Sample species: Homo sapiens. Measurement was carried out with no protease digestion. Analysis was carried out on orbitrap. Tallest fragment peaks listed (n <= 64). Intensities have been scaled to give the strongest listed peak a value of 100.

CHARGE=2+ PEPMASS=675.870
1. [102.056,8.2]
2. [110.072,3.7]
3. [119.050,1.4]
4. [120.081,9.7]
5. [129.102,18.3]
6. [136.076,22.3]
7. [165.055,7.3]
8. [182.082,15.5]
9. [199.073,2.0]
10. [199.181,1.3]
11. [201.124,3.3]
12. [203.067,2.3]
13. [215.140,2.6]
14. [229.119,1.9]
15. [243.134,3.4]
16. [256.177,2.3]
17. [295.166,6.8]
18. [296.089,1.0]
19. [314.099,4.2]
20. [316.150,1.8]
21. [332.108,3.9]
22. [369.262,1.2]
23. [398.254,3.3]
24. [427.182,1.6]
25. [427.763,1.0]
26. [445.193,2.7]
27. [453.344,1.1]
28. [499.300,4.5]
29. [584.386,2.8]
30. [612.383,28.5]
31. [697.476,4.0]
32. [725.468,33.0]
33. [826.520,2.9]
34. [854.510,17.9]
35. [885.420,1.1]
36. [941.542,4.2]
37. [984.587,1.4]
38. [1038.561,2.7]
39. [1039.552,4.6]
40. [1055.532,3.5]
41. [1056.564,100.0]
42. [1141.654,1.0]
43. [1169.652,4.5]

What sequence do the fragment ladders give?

The precursor appears at m/z 675.870 with charge 2+; its neutral mass is 1349.725 Da.

The b-ion series, read from the N-terminus, with a start of 1.007 (one proton):
b? 398.254: +397.247 = unidentified residues
b? 499.300: +101.046 = T
b? 612.383: +113.083 = L/I
b? 725.468: +113.085 = L/I
b? 854.510: +129.042 = E
b? 941.542: +87.032 = S
b? 1056.564: +115.022 = D
b? 1169.652: +113.088 = L/I
Between the last b ion and the whole peptide (MH+ - H2O): 163.07 = Y

What the steps support is <397.247>TLLESDLY; they leave the rest open. Read L as L or I.

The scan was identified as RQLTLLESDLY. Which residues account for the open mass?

RQL weighs 397.244, for the gap of 397.247.
The whole peptide comes to 1349.719 Da, against 1349.725 measured.

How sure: confident
Labelled peaks: 1056.564 (b9) | 725.468 (b6) | 612.383 (b5) | 136.076 (imm(Y)) | 854.510 (b7) | 182.082 (y1) | 102.056 (imm(E)) | 295.166 (y2) | 1039.552 (b9-NH3) | 1169.652 (b10) | 499.300 (b4) | 941.542 (b8) | 314.099 (ESD-H2O internal) | 697.476 (a6) | 332.108 (ESD internal) | 243.134 (LE internal) | 398.254 (b3) | 201.124 (DL-CO internal) | 826.520 (a7) | 584.386 (a5) | 1038.561 (b9-H2O) | 445.193 (LESD internal) | 215.140 (LT internal) | 203.067 (SD internal) | 229.119 (DL internal) | 316.150 (SDL internal) | 1141.654 (a10) | 427.763 (b7++)